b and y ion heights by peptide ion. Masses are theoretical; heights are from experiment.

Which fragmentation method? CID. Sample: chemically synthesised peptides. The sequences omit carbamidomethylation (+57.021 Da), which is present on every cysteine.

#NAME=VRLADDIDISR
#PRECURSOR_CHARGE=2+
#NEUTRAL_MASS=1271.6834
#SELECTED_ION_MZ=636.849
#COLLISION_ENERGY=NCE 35
256.18;4.00 [b2]
262.15;2.00 [y2]
369.26;2.00 [b3]
375.24;64.99 [y3]
440.30;3.00 [b4]
490.26;4.00 [y4]
549.79;1.00 [b10^2]
555.32;62.99 [b5]
587.31;3.00 [y10^2]
603.35;60.99 [y5]
670.35;58.98 [b6]
718.37;54.98 [y6]
783.44;5.00 [b7]
833.40;8.00 [y7]
898.46;100.00 [b8]
904.44;8.00 [y8]
1011.55;8.00 [b9]
1017.52;21.00 [y9]
1098.58;7.00 [b10]
$$$$

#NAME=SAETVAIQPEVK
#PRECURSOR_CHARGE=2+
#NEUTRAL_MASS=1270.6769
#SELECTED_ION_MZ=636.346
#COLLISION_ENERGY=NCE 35
246.18;2.00 [y2]
288.12;3.00 [b3]
375.22;2.00 [y3]
389.17;5.00 [b4]
442.27;4.00 [y8^2]
472.28;77.98 [y4]
488.24;30.00 [b5]
492.79;2.00 [y9^2]
557.31;9.00 [y10^2]
559.27;27.00 [b6]
600.34;62.01 [y5]
672.36;32.01 [b7]
713.42;39.99 [y6]
784.46;100.00 [y7]
800.41;41.99 [b8]
883.52;12.00 [y8]
897.47;4.00 [b9]
984.57;7.00 [y9]
1026.51;3.00 [b10]
1113.61;1.00 [y10]
1125.58;18.99 [b11]
$$$$

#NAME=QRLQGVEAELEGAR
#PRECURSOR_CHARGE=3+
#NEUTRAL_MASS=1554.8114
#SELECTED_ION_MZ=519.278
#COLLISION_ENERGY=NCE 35
175.12;15.00 [y1]
199.63;5.00 [b3^2]
216.61;2.00 [y4^2]
246.16;8.00 [y2]
263.66;2.00 [b4^2]
273.16;5.00 [y5^2]
285.17;3.00 [b2]
292.17;2.00 [b5^2]
303.18;75.98 [y3]
337.68;7.00 [y6^2]
341.70;13.00 [b6^2]
373.20;7.00 [y7^2]
398.25;7.00 [b3]
406.22;27.00 [b7^2]
432.22;72.02 [y4]
437.72;9.00 [y8^2]
441.74;42.99 [b8^2]
487.25;21.00 [y9^2]
506.26;89.01 [b9^2]
526.31;8.00 [b4]
545.30;60.99 [y5]
562.81;81.01 [b10^2]
579.79;1.00 [y11^2]
583.33;3.00 [b5]
627.33;100.00 [b11^2]
636.33;5.00 [y12^2]
655.84;16.00 [b12^2]
674.35;39.99 [y6]
682.40;18.01 [b6]
691.36;26.00 [b13^2]
714.38;9.00 [y13^2]
745.38;23.00 [y7]
811.44;14.00 [b7]
874.43;23.00 [y8]
882.48;3.00 [b8]
1011.52;3.00 [b9]
$$$$

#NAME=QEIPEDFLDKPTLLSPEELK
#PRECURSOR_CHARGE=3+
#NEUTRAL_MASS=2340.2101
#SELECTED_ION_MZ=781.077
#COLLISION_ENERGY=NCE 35
258.11;2.00 [b2]
260.20;2.00 [y2]
371.19;7.00 [b3]
389.24;1.00 [y3]
563.82;12.00 [y10^2]
615.33;9.00 [y5]
627.87;18.99 [y11^2]
685.38;4.00 [y12^2]
702.37;18.99 [y6]
741.92;16.00 [y13^2]
763.89;5.00 [b13^2]
815.45;32.01 [y7]
872.97;9.00 [y15^2]
928.53;5.00 [y8]
937.49;3.00 [y16^2]
977.00;4.00 [b17^2]
986.02;100.00 [y17^2]
1029.58;3.00 [y9]
1042.56;25.00 [y18^2]
1087.49;1.00 [b9]
1107.08;1.00 [y19^2]
1126.64;20.00 [y10]
$$$$

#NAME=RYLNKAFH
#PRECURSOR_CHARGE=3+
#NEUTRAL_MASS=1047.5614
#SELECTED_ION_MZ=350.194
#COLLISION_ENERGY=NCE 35
156.08;60.69 [y1]
251.64;14.28 [y4^2]
303.15;28.56 [y2]
308.66;14.28 [y5^2]
320.17;32.15 [b2]
365.21;42.85 [y6^2]
374.18;100.00 [y3]
433.26;89.31 [b3]
446.74;17.86 [y7^2]
502.28;21.42 [y4]
547.30;39.28 [b4]
616.32;7.14 [y5]
675.39;7.14 [b5]
$$$$

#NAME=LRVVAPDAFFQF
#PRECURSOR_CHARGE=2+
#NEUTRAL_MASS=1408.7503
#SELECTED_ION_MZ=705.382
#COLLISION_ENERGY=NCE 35
294.14;13.05 [y2]
441.21;13.05 [y3]
468.33;26.10 [b4]
485.28;8.70 [b9^2]
539.37;52.20 [b5]
558.81;26.10 [b10^2]
588.28;13.05 [y4]
622.84;100.00 [b11^2]
648.84;21.74 [y11^2]
659.32;26.10 [y5]
751.45;4.35 [b7]
822.48;17.40 [b8]
871.40;56.54 [y7]
942.44;26.10 [y8]
969.55;56.54 [b9]
1116.62;43.48 [b10]
$$$$

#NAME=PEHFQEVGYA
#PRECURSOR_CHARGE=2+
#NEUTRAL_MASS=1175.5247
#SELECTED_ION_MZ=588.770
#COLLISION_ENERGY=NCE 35
227.10;2.00 [b2]
253.12;17.00 [y2]
310.14;17.00 [y3]
320.15;5.00 [b5^2]
364.16;5.00 [b3]
384.67;4.00 [b6^2]
409.21;13.00 [y4]
434.20;13.00 [b7^2]
462.71;27.00 [b8^2]
475.72;6.00 [y8^2]
511.23;14.00 [b4]
538.25;16.00 [y5]
540.24;34.01 [y9^2]
544.25;100.00 [b9^2]
639.29;28.00 [b5]
666.31;10.00 [y6]
768.33;37.99 [b6]
813.38;6.00 [y7]
867.40;93.99 [b7]
924.42;75.00 [b8]
950.44;3.00 [y8]
1087.48;3.00 [b9]
$$$$

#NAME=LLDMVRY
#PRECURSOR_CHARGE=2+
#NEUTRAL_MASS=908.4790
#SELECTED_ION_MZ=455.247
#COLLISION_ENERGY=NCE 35
182.08;5.00 [y1]
227.18;29.00 [b2]
338.18;6.00 [y2]
342.20;11.00 [b3]
364.71;6.00 [b6^2]
398.70;2.00 [y6^2]
437.25;14.00 [y3]
473.24;2.00 [b4]
568.29;10.00 [y4]
572.31;2.00 [b5]
683.32;100.00 [y5]
728.41;9.00 [b6]
796.40;5.00 [y6]
$$$$

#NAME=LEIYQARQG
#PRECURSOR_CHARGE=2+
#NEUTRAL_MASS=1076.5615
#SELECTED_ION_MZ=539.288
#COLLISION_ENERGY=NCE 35
204.10;11.00 [y2]
216.12;3.00 [y4^2]
243.13;85.01 [b2]
356.22;32.01 [b3]
360.20;34.01 [y3]
361.68;6.00 [y6^2]
418.22;31.01 [y7^2]
431.24;56.01 [y4]
437.74;6.00 [b7^2]
482.75;3.00 [y8^2]
501.77;29.00 [b8^2]
519.28;15.00 [b4]
559.29;56.01 [y5]
647.34;21.00 [b5]
718.38;15.00 [b6]
722.36;93.99 [y6]
835.44;100.00 [y7]
874.48;39.99 [b7]
964.48;3.00 [y8]
$$$$

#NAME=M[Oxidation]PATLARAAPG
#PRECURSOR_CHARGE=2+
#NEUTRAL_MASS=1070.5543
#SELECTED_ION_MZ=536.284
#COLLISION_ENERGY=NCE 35
173.09;31.64 [y2]
244.13;2.53 [y3]
245.10;8.86 [b2]
316.13;6.33 [b3]
414.72;10.13 [b8^2]
417.18;6.33 [b4]
450.24;53.17 [b9^2]
462.77;8.86 [y10^2]
471.27;6.33 [y5]
498.77;6.33 [b10^2]
530.26;2.53 [b5]
542.30;7.59 [y6]
601.30;2.53 [b6]
655.39;15.19 [y7]
756.44;20.25 [y8]
757.40;11.40 [b7]
827.47;13.93 [y9]
828.44;11.40 [b8]
899.48;100.00 [b9]
924.53;6.33 [y10]
$$$$

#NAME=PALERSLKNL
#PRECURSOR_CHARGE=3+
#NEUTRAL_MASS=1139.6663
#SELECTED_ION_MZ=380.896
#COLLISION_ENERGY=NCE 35
132.10;3.75 [y1]
169.10;16.25 [b2]
246.14;8.75 [y2]
282.18;2.50 [b3]
284.17;6.25 [b5^2]
327.68;2.50 [b6^2]
365.73;75.00 [y6^2]
374.24;3.75 [y3]
411.22;2.50 [b4]
430.25;15.00 [y7^2]
448.27;57.52 [b8^2]
486.80;91.26 [y8^2]
487.32;43.75 [y4]
505.29;37.50 [b9^2]
522.31;100.00 [y9^2]
574.36;2.50 [y5]
767.44;6.25 [b7]
$$$$

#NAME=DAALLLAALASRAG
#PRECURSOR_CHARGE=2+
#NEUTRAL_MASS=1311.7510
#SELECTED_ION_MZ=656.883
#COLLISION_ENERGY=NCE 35
303.18;6.67 [y3]
390.21;4.44 [y4]
461.25;4.44 [y5]
583.85;73.34 [b12^2]
597.36;2.22 [b6]
619.37;100.00 [b13^2]
739.43;4.44 [b8]
852.52;6.67 [b9]
923.56;28.88 [b10]
1010.59;8.89 [b11]
1166.69;15.55 [b12]
$$$$